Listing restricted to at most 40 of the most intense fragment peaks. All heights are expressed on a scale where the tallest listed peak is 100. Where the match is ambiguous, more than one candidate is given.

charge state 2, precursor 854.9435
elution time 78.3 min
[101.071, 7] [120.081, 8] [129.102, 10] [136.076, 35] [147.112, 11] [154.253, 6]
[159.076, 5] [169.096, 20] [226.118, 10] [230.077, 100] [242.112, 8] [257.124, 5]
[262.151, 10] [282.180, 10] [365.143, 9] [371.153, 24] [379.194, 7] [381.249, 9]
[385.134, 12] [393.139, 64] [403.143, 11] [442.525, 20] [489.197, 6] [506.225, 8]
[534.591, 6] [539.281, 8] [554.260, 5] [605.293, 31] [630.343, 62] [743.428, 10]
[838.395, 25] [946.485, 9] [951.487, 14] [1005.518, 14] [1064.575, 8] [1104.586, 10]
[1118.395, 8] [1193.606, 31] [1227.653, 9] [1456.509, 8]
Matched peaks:
ion	m/z
y1 +K	147.112
y6	630.343
y7 +L	743.428
y9 +FD	1005.518
y10 +V	1104.586
b2 +DN	230.077
b3 +Y	393.139
b4 +L	506.225
b5 +V	605.293
y1-H2O	129.102
b4-NH3	489.197
a3	365.143
int. PGS	242.112
int. PGSE	371.153
immonium F	120.081
immonium Y	136.076
Likeliest peptide: DNYLVVFDLPGSEIK
Confidence: high
Modifications: none
Calculated mass: 1707.8720 Da
Share of listed intensity explained: 61%
Bond coverage: 8 of 14
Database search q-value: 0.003
Measured neutral mass: 1707.872 Da

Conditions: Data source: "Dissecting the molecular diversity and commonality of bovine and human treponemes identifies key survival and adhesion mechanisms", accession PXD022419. Recorded for this sample: material: cell pellet. The proteins underwent trypsin digestion. Data acquired on Q Exactive.